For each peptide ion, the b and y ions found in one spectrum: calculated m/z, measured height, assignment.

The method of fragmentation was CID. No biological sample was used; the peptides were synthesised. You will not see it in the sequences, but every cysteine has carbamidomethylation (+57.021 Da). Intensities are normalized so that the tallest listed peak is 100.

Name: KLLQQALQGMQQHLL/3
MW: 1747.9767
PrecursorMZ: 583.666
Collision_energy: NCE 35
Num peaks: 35
178.14 1 b3++
242.17 6 b4++
242.19 6 b2
245.19 4 y2
306.20 1 b5++
319.68 2 y5++
341.72 4 b6++
355.27 4 b3
382.24 4 y3
385.20 3 y6++
398.26 8 b7++
413.72 4 y7++
462.29 11 b8++
477.74 9 y8++
483.33 5 b4
490.80 12 b9++
510.30 11 y4
534.29 10 y9++
556.32 14 b10++
611.39 3 b5
620.35 6 b11++
638.36 9 y5
682.42 10 b6
684.38 5 b12++
697.86 4 y12++
752.91 91 b13++
769.40 6 y6
795.51 9 b7
810.95 100 y14++
826.42 17 y7
923.57 4 b8
954.48 7 y8
980.59 1 b9
1067.57 1 y9
1111.63 1 b10

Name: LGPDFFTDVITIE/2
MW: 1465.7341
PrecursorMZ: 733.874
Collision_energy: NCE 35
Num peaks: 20
261.14 20 y2
268.17 1 b3
362.19 46 y3
383.19 7 b4
475.28 16 y4
530.26 10 b5
574.34 57 y5
677.33 52 b6
689.37 33 y6
778.38 7 b7
790.42 6 y7
893.40 8 b8
937.49 6 y8
992.47 30 b9
1084.56 4 y9
1105.56 100 b10
1206.60 52 b11
1296.64 1 y11
1319.69 29 b12
1353.66 1 y12

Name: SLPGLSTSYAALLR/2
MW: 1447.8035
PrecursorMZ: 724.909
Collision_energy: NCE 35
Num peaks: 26
288.20 1 y2
355.20 1 b4
401.29 1 y3
447.76 1 y8++
468.28 3 b5
472.32 2 y4
543.36 1 y5
547.81 1 y10++
555.31 1 b6
576.32 1 y11++
624.85 100 y12++
656.36 1 b7
681.39 1 y13++
706.42 3 y6
743.39 1 b8
793.46 2 y7
894.50 2 y8
906.46 1 b9
977.49 1 b10
981.54 7 y9
1048.53 1 b11
1094.62 1 y10
1151.64 1 y11
1161.61 1 b12
1248.69 2 y12
1274.70 1 b13

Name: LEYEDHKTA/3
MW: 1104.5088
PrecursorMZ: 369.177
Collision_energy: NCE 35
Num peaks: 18
191.10 1 y2
228.63 4 y4++
243.13 21 b2
286.15 7 y5++
319.20 1 y3
350.67 3 y6++
394.17 1 b6++
406.20 1 b3
432.20 100 y7++
456.26 1 y4
458.21 1 b7++
496.72 39 y8++
508.74 2 b8++
535.24 1 b4
571.28 2 y5
650.27 1 b5
700.33 1 y6
787.33 1 b6

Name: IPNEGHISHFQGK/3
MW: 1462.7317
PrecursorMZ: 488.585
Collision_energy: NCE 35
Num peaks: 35
147.11 1 y1
204.13 1 y2
211.14 3 b2
240.13 1 y4++
308.66 3 y5++
324.66 3 b6++
325.19 3 b3
332.19 1 y3
352.18 4 y6++
381.20 3 b7++
408.72 7 y7++
424.72 4 b8++
454.23 2 b4
477.25 5 y8++
479.26 9 y4
493.25 1 b9++
505.76 9 y9++
511.25 1 b5
566.78 1 b10++
570.28 5 y10++
616.32 5 y5
627.30 34 y11++
630.81 3 b11++
648.31 9 b6
659.32 3 b12++
675.83 100 y12++
703.35 10 y6
761.39 1 b7
816.44 2 y7
848.43 1 b8
953.50 1 y8
985.48 1 b9
1010.52 1 y9
1132.55 1 b10
1139.56 1 y10

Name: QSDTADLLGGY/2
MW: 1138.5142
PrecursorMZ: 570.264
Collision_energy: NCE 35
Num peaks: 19
182.08 57 y1
216.10 4 b2
239.10 18 y2
296.12 36 y3
331.12 2 b3
409.21 34 y4
432.17 8 b4
503.21 24 b5
522.29 40 y5
618.24 18 b6
637.32 18 y6
708.36 4 y7
731.32 29 b7
809.40 3 y8
844.40 82 b8
901.43 17 b9
924.43 22 y9
958.45 100 b10
1011.46 1 y10

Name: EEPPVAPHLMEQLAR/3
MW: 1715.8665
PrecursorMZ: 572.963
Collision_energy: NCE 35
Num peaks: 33
175.12 1 y1
180.12 1 y3++
244.15 1 y4++
246.16 1 y2
259.09 1 b2
308.67 1 y5++
359.24 1 y3
374.19 1 y6++
429.21 1 b8++
430.74 1 y7++
453.20 1 b4
487.30 100 y4
499.27 8 y8++
547.79 14 y9++
551.27 1 b10++
552.27 1 b5
583.31 36 y10++
615.79 1 b11++
616.34 1 y5
623.30 1 b6
632.85 3 y11++
679.82 1 b12++
681.37 18 y12++
736.37 1 b13++
747.38 1 y6
771.88 1 b14++
794.42 1 y14++
857.42 1 b8
860.47 1 y7
970.50 1 b9
997.52 1 y8
1094.58 1 y9
1165.61 1 y10

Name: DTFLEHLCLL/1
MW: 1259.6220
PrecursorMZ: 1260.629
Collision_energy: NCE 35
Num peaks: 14
364.15 1 b3
405.22 1 y3
477.23 1 b4
518.30 1 y4
606.28 3 b5
655.36 14 y5
743.34 36 b6
784.40 5 y6
856.42 68 b7
897.49 4 y7
1016.45 64 b8
1044.55 4 y8
1129.53 100 b9
1145.60 14 y9

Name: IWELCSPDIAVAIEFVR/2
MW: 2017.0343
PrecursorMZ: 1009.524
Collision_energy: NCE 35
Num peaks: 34
300.17 7 b2
421.26 10 y3
429.21 23 b3
509.31 1 y9++
542.30 12 b4
550.30 35 y4
615.35 3 y11++
663.38 17 y5
702.33 16 b5
734.42 53 y6
738.88 4 y13++
789.36 21 b6
795.42 4 y14++
833.49 26 y7
859.94 7 y15++
886.41 3 b7
904.53 40 y8
952.98 13 y16++
1001.44 27 b8
1017.61 6 y9
1114.52 21 b9
1132.64 4 y10
1185.56 10 b10
1229.69 100 y11
1284.63 26 b11
1316.72 74 y12
1355.67 9 b12
1468.75 15 b13
1476.75 46 y13
1589.84 16 y14
1597.79 4 b14
1718.88 9 y15
1744.86 1 b15
1843.93 4 b16

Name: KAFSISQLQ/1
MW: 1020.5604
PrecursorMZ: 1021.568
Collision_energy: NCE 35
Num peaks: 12
347.21 1 b3
388.22 1 y3
434.24 2 b4
475.25 2 y4
547.32 12 b5
588.34 1 y5
634.36 6 b6
675.37 6 y6
762.41 21 b7
822.44 6 y7
875.50 100 b8
893.47 4 y8

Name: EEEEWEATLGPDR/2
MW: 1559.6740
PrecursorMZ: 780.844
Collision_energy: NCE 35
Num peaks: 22
259.09 2 b2
290.15 1 y2
387.20 22 y3
388.14 2 b3
444.22 100 y4
517.18 3 b4
557.30 26 y5
651.80 2 y11++
658.35 32 y6
703.26 9 b5
716.32 1 y12++
729.39 34 y7
832.30 11 b6
858.43 28 y8
903.34 13 b7
1004.38 11 b8
1044.51 21 y9
1117.47 35 b9
1173.55 7 y10
1174.49 17 b10
1302.60 6 y11
1386.57 2 b12